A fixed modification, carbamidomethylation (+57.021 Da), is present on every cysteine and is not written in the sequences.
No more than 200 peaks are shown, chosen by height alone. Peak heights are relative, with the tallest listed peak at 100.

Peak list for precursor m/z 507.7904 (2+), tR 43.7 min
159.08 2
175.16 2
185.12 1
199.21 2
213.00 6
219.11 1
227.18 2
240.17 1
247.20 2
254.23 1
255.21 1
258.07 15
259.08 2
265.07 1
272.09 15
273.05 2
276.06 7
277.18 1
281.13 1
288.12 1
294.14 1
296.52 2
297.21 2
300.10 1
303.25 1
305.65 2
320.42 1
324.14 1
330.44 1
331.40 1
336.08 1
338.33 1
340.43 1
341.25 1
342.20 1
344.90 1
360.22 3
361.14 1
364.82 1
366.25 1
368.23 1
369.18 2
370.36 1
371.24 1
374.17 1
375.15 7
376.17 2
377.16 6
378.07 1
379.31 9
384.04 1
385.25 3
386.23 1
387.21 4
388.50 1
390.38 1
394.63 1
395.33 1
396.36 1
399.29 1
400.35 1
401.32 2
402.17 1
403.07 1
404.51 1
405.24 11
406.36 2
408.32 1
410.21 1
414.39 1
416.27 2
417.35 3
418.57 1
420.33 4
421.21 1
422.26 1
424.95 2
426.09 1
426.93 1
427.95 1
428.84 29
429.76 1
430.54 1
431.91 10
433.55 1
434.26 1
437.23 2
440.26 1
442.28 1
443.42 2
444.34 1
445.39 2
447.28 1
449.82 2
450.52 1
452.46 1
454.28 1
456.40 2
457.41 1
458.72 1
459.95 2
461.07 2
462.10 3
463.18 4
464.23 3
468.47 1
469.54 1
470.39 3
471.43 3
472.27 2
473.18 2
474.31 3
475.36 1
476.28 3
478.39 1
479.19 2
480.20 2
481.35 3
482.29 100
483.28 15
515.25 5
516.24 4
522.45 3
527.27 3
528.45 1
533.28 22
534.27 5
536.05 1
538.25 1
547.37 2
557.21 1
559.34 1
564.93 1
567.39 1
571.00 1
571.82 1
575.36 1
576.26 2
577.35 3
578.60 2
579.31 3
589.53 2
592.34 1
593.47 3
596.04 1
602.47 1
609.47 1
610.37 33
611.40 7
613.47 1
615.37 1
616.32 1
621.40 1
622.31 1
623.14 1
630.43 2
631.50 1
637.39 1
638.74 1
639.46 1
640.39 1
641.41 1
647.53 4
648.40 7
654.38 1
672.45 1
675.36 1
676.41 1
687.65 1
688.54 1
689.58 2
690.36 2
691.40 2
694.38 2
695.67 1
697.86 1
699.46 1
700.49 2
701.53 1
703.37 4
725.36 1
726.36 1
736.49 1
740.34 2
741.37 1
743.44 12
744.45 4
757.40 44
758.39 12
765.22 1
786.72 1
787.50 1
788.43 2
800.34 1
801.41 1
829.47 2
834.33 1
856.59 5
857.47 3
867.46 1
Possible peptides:
#1 SAVFQPIPR [very strong]
Modifications: none
Chemical formula: C47H75N13O12
Calculated monoisotopic mass: 1013.5658 Da
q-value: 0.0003
Taxon: Trypanosoma cruzi
Neutral mass: 1013.566 Da
Residues whose order the peaks leave open: S1-A2
Labelled peaks:
b2	159.08
y1	175.16
b3	258.07
y2	272.09
y6^2+	379.31
y3	385.25
b4-H2O	387.21
b4	405.24
b4 M+1	406.36
y7^2+	428.84
y4	482.29
y4 M+1	483.28
b5-H2O	515.25
b5	533.28
b5 M+1	534.27
y5	610.37
y5 M+1	611.40
b6	630.43
b7	743.44
b7 M+1	744.45
y6	757.40
y6 M+1	758.39
y7	856.59

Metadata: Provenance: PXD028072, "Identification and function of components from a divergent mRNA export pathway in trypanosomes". Organism of origin: Trypanosoma cruzi Dm28c. Experimental condition: strain: Dm28c; genotype: wild type. Protease used: trypsin. Instrument of acquisition: LTQ Orbitrap XL ETD. MS2 resolution: low (0.5 m/z tolerance).